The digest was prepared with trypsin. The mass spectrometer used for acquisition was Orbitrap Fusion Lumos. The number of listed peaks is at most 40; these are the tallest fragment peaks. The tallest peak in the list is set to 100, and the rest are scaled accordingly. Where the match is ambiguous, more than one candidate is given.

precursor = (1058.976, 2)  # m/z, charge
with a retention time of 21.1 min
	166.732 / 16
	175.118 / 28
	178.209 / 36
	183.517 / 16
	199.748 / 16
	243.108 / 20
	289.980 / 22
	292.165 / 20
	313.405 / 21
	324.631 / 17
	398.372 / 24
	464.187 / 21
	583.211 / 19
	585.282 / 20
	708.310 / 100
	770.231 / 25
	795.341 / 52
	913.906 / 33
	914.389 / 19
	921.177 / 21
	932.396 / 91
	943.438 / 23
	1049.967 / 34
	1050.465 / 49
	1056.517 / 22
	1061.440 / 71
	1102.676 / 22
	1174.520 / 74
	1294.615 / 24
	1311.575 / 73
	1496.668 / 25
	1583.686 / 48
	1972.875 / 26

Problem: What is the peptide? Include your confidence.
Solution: YKNQSGQHLEHSPFC[Carbamidomethyl]ER
P(correct): 99%

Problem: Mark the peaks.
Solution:
* 175.12 = y1
* 243.11 = internal-NQ
* 292.17 = b2
* 464.19 = y3
* 708.31 = y5
* 795.34 = y6
* 914.39 = y7-H2O
* 932.40 = y7
* 943.44 = b8
* 1049.97 = p-H2O²⁺
* 1050.47 = p-NH3²⁺
* 1056.52 = b9
* 1061.44 = y8
* 1174.52 = y9
* 1311.58 = y10
* 1496.67 = y12
* 1583.69 = y13